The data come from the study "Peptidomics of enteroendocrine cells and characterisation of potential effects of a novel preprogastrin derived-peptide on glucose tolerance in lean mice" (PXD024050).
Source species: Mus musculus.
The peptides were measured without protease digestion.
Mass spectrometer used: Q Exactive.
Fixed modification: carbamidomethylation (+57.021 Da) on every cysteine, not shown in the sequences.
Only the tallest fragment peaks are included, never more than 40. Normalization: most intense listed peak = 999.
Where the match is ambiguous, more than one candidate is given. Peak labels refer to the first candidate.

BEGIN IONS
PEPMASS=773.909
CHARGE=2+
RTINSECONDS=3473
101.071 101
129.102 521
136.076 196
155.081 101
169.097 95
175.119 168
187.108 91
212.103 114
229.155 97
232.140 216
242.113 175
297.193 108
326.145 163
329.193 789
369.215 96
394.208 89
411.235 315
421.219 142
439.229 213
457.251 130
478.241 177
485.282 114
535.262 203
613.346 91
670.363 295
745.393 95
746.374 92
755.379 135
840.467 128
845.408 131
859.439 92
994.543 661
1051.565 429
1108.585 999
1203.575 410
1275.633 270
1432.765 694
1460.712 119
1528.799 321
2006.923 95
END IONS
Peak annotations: 175.12 = y1 +R | 232.14 = y2 +G | 329.19 = y3 +P | 485.28 = y5 +GV | 613.35 = y7 +GA | 670.36 = y8 +G | 840.47 = y10 +GL | 994.54 = y12 +PG | 1051.57 = y13 +G | 1108.59 = y14 +G | 1432.77 = y18 | 745.39 = y19 2+ +G | 212.10 = b3 +GGP | 326.15 = b5 +GG | 439.23 = b6 +L | 411.24 = y4-NH3 | 421.22 = b6-H2O | 478.24 = b7-H2O | 535.26 = b8-H2O | 859.44 = b12-H2O | 155.08 = int(GP)
Suggested sequence: GGPGGLGGPGGLGGAGVPGR (confidence 99%)
Mods: none
Elemental formula: C65H107N23O21
Monoisotopic mass: 1545.8012 Da
Intensity explained: 65%
Cleavages seen: 14 of 19